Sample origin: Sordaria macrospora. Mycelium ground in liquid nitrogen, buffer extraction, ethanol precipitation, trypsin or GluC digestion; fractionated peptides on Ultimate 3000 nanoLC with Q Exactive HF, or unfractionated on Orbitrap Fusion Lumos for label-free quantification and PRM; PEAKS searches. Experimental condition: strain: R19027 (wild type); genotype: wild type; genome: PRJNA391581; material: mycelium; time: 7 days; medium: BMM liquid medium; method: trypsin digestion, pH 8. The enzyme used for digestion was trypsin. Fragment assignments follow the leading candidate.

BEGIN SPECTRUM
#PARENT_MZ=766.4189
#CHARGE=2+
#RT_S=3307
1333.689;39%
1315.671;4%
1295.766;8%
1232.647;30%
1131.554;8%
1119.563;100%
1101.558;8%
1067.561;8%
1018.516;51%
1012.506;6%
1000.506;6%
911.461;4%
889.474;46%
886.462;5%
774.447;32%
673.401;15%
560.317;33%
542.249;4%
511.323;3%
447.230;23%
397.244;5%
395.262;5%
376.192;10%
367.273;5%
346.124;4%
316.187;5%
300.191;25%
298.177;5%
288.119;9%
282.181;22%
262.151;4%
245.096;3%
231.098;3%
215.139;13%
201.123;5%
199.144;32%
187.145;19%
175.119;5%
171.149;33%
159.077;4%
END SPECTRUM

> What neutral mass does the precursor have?
1530.823 Da [(m/z − 1.00728) × 2].

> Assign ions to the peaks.
175.119 y1 +R; 262.151 y2 +S; 376.192 y3 +N; 447.230 y4 +A; 560.317 y5 +L; 673.401 y6 +I; 774.447 y7 +T; 889.474 y8 +D; 1018.516 y9 +E; 1119.563 y10 +T; 1232.647 y11 +L; 1333.689 y12 +T; 199.144 b2 +VV; 300.191 b3 +T; 1000.506 y9-H2O; 1101.558 y10-H2O; 282.181 b3-H2O; 395.262 b4-H2O; 171.149 a2; 187.145 int. TL-CO; 201.123 int. VT; 215.139 int. TL; 231.098 int. TE; 298.177 int. TLT-H2O; 316.187 int. TLT; 346.124 int. TED

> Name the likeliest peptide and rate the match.
1) VVTLTEDTILANSR: secure, 99%